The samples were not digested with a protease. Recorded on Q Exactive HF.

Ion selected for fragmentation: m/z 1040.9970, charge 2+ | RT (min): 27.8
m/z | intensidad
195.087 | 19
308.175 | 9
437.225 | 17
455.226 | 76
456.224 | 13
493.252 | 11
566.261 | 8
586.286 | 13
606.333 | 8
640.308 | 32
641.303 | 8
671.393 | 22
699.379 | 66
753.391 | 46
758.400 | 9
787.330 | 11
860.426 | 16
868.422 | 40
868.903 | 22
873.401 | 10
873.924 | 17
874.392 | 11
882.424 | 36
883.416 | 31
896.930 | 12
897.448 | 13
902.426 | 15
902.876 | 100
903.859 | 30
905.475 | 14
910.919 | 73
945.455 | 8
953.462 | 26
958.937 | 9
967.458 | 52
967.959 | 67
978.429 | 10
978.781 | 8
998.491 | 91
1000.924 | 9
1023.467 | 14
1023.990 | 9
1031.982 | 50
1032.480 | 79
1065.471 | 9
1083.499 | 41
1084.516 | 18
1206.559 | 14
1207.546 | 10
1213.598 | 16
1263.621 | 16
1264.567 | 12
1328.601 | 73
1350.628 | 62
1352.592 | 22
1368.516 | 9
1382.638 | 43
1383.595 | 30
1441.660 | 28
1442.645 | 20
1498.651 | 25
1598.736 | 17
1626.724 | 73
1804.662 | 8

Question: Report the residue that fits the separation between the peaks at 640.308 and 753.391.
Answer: Between the peaks lies a gap of 113.083, matching leucine or isoleucine (L/I), for which the residue mass is 113.084.

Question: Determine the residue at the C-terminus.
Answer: Glutamate, i.e. E.

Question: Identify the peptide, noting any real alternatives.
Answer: SLDRNLPSDSQDLGQHGLE (very strong, 99%)

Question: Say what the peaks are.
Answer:
195.087 → HG internal
308.175 → HGL internal
437.225 → y4-H2O
455.226 → y4
456.224 → y4 iso1
566.261 → y5-NH3
586.286 → b5
640.308 → y6
641.303 → y6 iso1
671.393 → a6
699.379 → b6
753.391 → y7
868.422 → y8
873.401 → b16-H2O^2
873.924 → b16-NH3^2
874.392 → y16-H2O^2
882.424 → b16^2
883.416 → y16^2
902.426 → b17-NH3^2
910.919 → b17^2
958.937 → b18-NH3^2
967.458 → b18^2
967.959 → b18^2 iso1
978.429 → y9-H2O
998.491 → b9
1031.982 → p-H2O^2
1032.480 → p-NH3^2
1065.471 → y10-H2O
1083.499 → y10
1084.516 → y10 iso1
1213.598 → b11
1328.601 → b12
1382.638 → y13
1441.660 → b13
1442.645 → b13 iso1
1626.724 → b15

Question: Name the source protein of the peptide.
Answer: Serglycin (SRGN, P10124), residues 135 to 153.